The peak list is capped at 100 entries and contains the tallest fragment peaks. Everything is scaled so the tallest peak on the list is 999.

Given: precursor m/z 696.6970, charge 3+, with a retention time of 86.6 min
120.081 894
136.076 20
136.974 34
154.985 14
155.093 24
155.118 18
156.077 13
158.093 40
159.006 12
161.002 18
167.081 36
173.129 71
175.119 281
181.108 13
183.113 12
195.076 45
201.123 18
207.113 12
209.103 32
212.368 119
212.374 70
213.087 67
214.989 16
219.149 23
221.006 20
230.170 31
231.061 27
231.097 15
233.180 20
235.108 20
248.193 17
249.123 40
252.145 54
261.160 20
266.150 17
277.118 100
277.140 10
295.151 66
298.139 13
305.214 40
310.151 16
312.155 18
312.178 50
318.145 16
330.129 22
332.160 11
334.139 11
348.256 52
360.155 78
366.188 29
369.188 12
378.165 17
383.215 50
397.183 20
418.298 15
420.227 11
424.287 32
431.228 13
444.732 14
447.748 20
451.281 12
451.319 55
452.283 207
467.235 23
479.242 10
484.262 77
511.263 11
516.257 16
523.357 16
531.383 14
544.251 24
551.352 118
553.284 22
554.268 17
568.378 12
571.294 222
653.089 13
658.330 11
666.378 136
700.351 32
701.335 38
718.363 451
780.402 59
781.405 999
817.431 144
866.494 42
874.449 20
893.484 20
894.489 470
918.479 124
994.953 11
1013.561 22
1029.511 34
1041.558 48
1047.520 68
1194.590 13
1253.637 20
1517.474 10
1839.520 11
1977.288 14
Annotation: y1 at 175.119; y2 at 312.178; y3 at 383.215; y4 at 484.262; y5 at 571.294; y6 at 718.363; y7 at 817.431; y8 at 918.479; y9 at 1047.520; y10 at 1194.590; b1 at 452.283; b2 at 551.352; b3 at 666.378; b4 at 781.405; b5 at 894.489; b6 at 1041.558; y1-NH3 at 158.093; y2-NH3 at 295.151; y3-NH3 at 366.188; y4-NH3 at 467.235; y5-H2O at 553.284; y5-NH3 at 554.268; y6-H2O at 700.351; y6-NH3 at 701.335; y9-H2O at 1029.511; b8-H2O at 1253.637; a1 at 424.287; a2 at 523.357; a5 at 866.494; a6 at 1013.561; int. TV-CO at 173.129; int. AH-CO at 181.108; int. TV-H2O at 183.113; int. TV at 201.123; int. FS-CO at 207.113; int. AH at 209.103; int. ET-H2O at 213.087; int. DD at 231.061; int. ET at 231.097; int. FS at 235.108; int. FE-CO at 249.123; int. LF at 261.160; int. FE at 277.118; int. TAH at 310.151; int. VDD at 330.129; int. FET-H2O at 360.155; int. FET at 378.165; int. STAH at 397.183; F immonium at 120.081; tag ion at 305.214
Candidate peptides:
  (tmtpro)-FVDDLFETVFSTAHR (confidence 0.99)
Modified residues: a TMTpro tag on the N-terminus; Chemical formula: C90[13C]7H143N21[15N]2O28; Calculated monoisotopic mass: 2087.0648 Da; Precursor mass error: +2.1 ppm; Intensity explained: 82%; Cleavages seen: 14 of 14; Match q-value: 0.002; Source protein: Plexin-A3 (Plxna3, D3ZPX4); Position in protein: 1669-1683; Protein's organism: Rattus norvegicus; Measured neutral mass: 2087.069 Da; Order not shown by the fragments: none

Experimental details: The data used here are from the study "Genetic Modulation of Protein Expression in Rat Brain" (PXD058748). Sample species: Rattus norvegicus. Experimental condition: material: whole brain. Protease: trypsin. The instrument was Orbitrap Fusion, and the fragmentation method was HCD.